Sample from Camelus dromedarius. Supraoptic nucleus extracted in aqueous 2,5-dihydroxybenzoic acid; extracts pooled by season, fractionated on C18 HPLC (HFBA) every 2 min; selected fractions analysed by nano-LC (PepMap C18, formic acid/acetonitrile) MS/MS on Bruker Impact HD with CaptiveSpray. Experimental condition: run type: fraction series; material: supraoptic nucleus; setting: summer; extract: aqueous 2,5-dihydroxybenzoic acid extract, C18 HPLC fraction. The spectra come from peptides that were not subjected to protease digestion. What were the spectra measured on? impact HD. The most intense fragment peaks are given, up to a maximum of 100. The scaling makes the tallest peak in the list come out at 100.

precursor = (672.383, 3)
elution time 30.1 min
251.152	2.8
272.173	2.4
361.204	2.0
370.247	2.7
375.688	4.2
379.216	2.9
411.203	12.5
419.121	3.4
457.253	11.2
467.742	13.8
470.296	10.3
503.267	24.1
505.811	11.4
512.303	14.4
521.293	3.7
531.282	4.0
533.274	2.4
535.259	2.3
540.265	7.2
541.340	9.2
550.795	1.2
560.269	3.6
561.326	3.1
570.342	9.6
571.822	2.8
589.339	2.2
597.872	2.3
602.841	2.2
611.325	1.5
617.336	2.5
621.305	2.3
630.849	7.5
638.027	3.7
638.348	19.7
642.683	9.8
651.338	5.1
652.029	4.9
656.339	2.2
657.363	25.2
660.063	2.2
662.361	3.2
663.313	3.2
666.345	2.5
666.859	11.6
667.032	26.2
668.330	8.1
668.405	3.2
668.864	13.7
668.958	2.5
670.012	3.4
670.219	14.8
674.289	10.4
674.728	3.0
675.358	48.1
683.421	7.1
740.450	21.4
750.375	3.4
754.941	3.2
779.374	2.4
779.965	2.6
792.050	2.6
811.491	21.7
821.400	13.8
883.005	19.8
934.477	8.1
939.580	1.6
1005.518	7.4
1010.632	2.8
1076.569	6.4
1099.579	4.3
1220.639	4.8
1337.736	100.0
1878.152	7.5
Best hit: HIQQNEALAAKAGLLGQPR 99%
PTMs: none
Elemental formula: C87H147N29O26
Cleavages seen: 15 of 18
Organism: Camelus dromedarius
Order not fixed by the main ion series: H1-I2, G16-Q17, P18-R19
Peaks accounted for:
251.152  b2
272.173  y2
361.204  b3-18
370.247  int(KAGL)
375.688  b6^2
379.216  b3
411.203  b7^2
457.253  y4
467.742  b8^2
470.296  y9^2
503.267  b9^2
505.811  y10^2
541.340  y11^2
570.342  y5
589.339  y12-17^2
597.872  y12^2
602.841  b11^2
621.305  b5
638.348  b12^2
666.859  b13^2
683.421  y6
740.450  y7
750.375  b6
754.941  y15^2
779.965  b15^2
811.491  y8
821.400  b7
883.005  y17^2
934.477  b8
939.580  y9
1005.518  b9
1010.632  y10
1076.569  b10